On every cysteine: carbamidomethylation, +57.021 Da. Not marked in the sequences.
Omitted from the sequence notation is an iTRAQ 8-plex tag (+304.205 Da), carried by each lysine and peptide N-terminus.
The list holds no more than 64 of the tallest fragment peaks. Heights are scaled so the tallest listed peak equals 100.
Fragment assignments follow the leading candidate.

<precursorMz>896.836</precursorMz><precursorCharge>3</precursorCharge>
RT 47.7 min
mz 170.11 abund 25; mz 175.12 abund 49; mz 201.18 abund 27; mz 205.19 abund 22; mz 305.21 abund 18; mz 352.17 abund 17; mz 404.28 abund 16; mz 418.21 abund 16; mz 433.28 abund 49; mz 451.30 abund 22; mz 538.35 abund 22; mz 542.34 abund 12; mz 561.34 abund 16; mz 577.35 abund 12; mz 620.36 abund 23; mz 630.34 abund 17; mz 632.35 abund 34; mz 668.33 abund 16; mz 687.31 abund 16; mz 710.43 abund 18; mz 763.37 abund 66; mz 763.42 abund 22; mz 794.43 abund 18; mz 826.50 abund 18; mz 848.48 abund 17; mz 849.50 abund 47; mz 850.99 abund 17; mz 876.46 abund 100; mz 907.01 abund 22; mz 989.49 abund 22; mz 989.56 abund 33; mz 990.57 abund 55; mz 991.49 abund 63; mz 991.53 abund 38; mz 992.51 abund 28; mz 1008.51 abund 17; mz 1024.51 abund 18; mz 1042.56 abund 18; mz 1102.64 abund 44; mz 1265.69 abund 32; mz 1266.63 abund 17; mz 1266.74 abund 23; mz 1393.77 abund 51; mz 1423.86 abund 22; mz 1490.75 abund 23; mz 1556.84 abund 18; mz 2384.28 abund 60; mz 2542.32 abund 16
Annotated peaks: {"175.12": "y1", "418.21": "y3", "433.28": "b1", "561.34": "b2", "620.36": "a3", "630.34": "b3-18", "763.37": "b4", "848.48": "a5", "849.50": "y11(2+)", "876.46": "b5", "907.01": "b10(2+)", "989.56": "y8", "991.49": "b6", "1102.64": "y9", "1265.69": "y10"}
Peptide: QQSDLDKYIILMTLQDR (confidence 99%)
Molecular formula: C104[13C]14H198N30[15N]2O36S | Monoisotopic mass: 2687.4778 Da | Explained intensity: 43% | Backbone bonds with an ion: 11 of 16 | Protein's organism: Felis catus | Residues the ladder does not order: S3-D4, L11-L14, Q15-D16

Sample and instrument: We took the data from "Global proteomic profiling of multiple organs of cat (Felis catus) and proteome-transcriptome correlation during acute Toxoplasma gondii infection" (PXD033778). Biological source: Felis catus. Experimental condition: time: 7 days post-infection. Digestion: trypsin. Instrument = TripleTOF 5600.